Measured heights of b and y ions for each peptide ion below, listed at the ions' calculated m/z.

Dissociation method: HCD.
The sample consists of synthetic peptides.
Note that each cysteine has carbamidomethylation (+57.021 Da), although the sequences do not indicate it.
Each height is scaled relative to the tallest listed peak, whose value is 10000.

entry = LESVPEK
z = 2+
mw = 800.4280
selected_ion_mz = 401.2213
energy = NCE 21
#m/z, int, ion
147.113, 320, y1
243.134, 5400, b2
276.155, 47, y2
330.166, 606, b3
344.679, 72, y6(2+)
373.208, 3406, y3
429.234, 144, b4
472.277, 400, y4
559.309, 10000, y5
688.351, 3311, y6
//

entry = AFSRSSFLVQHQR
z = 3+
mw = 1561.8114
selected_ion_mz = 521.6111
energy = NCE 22
#m/z, int, ion
175.119, 1968, y1
219.113, 749, b2
220.622, 1310, y3(2+)
284.651, 881, y4(2+)
303.178, 2607, y2
334.185, 2499, y5(2+)
390.727, 1587, y6(2+)
392.193, 748, b7(2+)
440.236, 6084, y3
448.735, 2375, b8(2+)
498.269, 2859, b9(2+)
562.298, 639, b10(2+)
568.295, 10000, y4
630.828, 1520, b11(2+)
636.310, 710, b6
667.363, 5620, y5
672.860, 4031, y11(2+)
694.857, 1646, b12(2+)
746.394, 626, y12(2+)
783.378, 4226, b7
896.462, 6782, b8
995.531, 2253, b9
1123.589, 719, b10
//

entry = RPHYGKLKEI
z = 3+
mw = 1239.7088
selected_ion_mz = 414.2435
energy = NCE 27
#m/z, int, ion
132.102, 1982, y1
196.114, 1609, b3(2+)
254.161, 10000, b2
261.145, 250, y2
277.645, 657, b4(2+)
306.156, 538, b5(2+)
315.713, 187, y5(2+)
344.224, 379, y6(2+)
370.204, 1257, b6(2+)
389.239, 1250, y3
391.220, 6133, b3
425.755, 1501, y7(2+)
426.746, 1102, b7(2+)
490.793, 2883, b8(2+)
494.285, 4514, y8(2+)
502.324, 819, y4
542.811, 351, y9(2+)
554.283, 594, b4
555.314, 2312, b9(2+)
611.305, 733, b5
630.419, 449, y5
687.440, 2510, y6
739.400, 1104, b6
850.503, 1051, y7
852.484, 1630, b7
//

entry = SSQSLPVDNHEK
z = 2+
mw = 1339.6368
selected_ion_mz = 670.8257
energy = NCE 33
#m/z, int, ion
147.113, 297, y1
175.071, 394, b2
276.155, 181, y2
303.130, 681, b3
390.162, 1671, b4
413.214, 522, y3
419.706, 642, y7(2+)
476.248, 255, y8(2+)
503.246, 409, b5
527.257, 775, y4
583.794, 206, y10(2+)
627.310, 139, y11(2+)
642.284, 740, y5
741.353, 242, y6
838.405, 10000, y7
951.489, 957, y8
1038.521, 1384, y9
//

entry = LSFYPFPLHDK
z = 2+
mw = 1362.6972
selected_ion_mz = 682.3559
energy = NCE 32
#m/z, int, ion
147.113, 236, y1
201.123, 1119, b2
262.140, 429, y2
305.171, 41, y5(2+)
348.192, 1238, b3
378.706, 179, y6(2+)
399.199, 2285, y3
427.232, 1547, y7(2+)
508.764, 688, y8(2+)
511.255, 159, b4
512.283, 321, y4
609.336, 6807, y5
755.376, 188, b6
756.404, 1389, y6
853.457, 10000, y7
1016.520, 1796, y8
1163.588, 682, y9
1250.620, 490, y10
//

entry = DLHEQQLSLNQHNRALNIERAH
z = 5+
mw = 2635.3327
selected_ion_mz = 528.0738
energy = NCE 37
#m/z, int, ion
156.077, 7739, y1
227.114, 952, y2
229.118, 839, b2
248.114, 305, b4(2+)
312.143, 2356, b5(2+)
313.174, 521, y5(2+)
366.177, 6841, b3
370.196, 408, y6(2+)
376.172, 1132, b6(2+)
383.215, 1411, y3
398.555, 613, y10(3+)
444.241, 1821, y11(3+)
476.230, 624, b8(2+)
486.927, 299, y12(3+)
495.220, 4980, b4
512.258, 5596, y4
524.942, 2859, y13(3+)
540.307, 1653, y9(2+)
562.636, 1912, y14(3+)
591.647, 3914, y15(3+)
597.329, 10000, y10(2+)
623.278, 6514, b5
625.342, 1721, y5
629.342, 593, y16(3+)
665.858, 9009, y11(2+)
722.352, 1066, b12(2+)
729.887, 3586, y12(2+)
739.385, 3623, y6
751.337, 5156, b6
786.909, 7754, y13(2+)
843.451, 1071, y14(2+)
852.469, 1115, y7
864.421, 393, b7
886.967, 1317, y15(2+)
923.506, 775, y8
//

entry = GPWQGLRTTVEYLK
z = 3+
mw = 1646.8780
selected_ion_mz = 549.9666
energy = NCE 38
#m/z, int, ion
147.113, 10000, y1
155.081, 7114, b2
260.197, 5693, y2
341.161, 1467, b3
423.260, 2213, y3
499.264, 226, b9(2+)
552.303, 983, y4
590.340, 3250, y10(2+)
651.371, 294, y5
654.370, 3474, y11(2+)
747.409, 3413, y12(2+)
853.467, 668, y7
1179.673, 612, y10
1225.632, 649, b11
//

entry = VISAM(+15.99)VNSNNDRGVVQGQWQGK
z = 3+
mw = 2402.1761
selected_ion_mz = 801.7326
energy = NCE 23
#m/z, int, ion
213.160, 2556, b2
518.264, 739, b5
518.272, 739, y4
617.333, 439, b6
703.352, 679, y6
736.374, 752, y13(2+)
737.359, 826, b14(2+)
793.395, 3049, y14(2+)
831.411, 707, y7
836.911, 1382, y15(2+)
893.933, 2734, y16(2+)
943.463, 2629, b18(2+)
943.467, 2629, y17(2+)
1016.984, 2307, y18(2+)
1046.494, 428, b10
1052.503, 1465, y19(2+)
1096.019, 10000, y20(2+)
//

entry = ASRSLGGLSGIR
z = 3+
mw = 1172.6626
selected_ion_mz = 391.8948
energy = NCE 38
#m/z, int, ion
144.605, 15, y2(2+)
158.092, 1063, b3(2+)
159.076, 161, b2
175.119, 3396, y1
216.632, 150, y4(2+)
288.203, 900, y2
315.172, 1129, b7(2+)
315.178, 1129, b3
330.195, 116, y7(2+)
345.224, 3623, y3
402.210, 848, b4
415.230, 906, b9(2+)
432.257, 10000, y4
500.283, 36, b11(2+)
508.304, 103, y10(2+)
515.294, 358, b5
545.341, 642, y5
551.820, 382, y11(2+)
572.315, 860, b6
629.337, 5630, b7
659.383, 864, y7
742.421, 192, b8
772.468, 67, y8
859.500, 125, y9
//

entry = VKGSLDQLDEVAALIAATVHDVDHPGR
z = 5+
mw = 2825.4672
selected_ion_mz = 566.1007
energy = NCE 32
#m/z, int, ion
165.100, 116, y3(2+)
175.119, 411, y1
228.171, 564, b2
232.140, 134, y2
233.630, 214, y4(2+)
285.192, 99, b3
300.671, 256, b6(2+)
329.193, 2137, y3
340.677, 124, y6(2+)
364.701, 517, b7(2+)
398.191, 117, y7(2+)
401.867, 213, y11(3+)
421.243, 166, b8(2+)
425.546, 767, y12(3+)
463.241, 1129, y13(3+)
466.252, 4473, y4
466.720, 4224, y8(2+)
478.756, 468, b9(2+)
485.308, 485, b5
500.935, 527, y14(3+)
516.255, 1078, y9(2+)
524.615, 320, y15(3+)
543.277, 522, b10(2+)
548.294, 460, y16(3+)
566.778, 3784, y10(2+)
581.279, 747, y5
592.812, 103, b11(2+)
600.335, 1350, b6
602.297, 3928, y11(2+)
628.330, 130, b12(2+)
637.815, 10000, y12(2+)
680.347, 986, y6
694.357, 5786, y13(2+)
720.391, 85, b14(2+)
728.394, 2781, b7
750.900, 2169, y14(2+)
786.418, 1799, y15(2+)
795.374, 1637, y7
821.937, 2192, y16(2+)
841.478, 627, b8
871.471, 663, y17(2+)
932.433, 2089, y8
956.505, 793, b9
993.506, 90, y19(2+)
1031.502, 543, y9
1085.547, 1379, b10
1132.549, 353, y10
1184.616, 173, b11
1203.587, 279, y11
1274.624, 245, y12
1326.685, 117, b26(2+)
1326.690, 117, b13
1387.708, 121, y13
//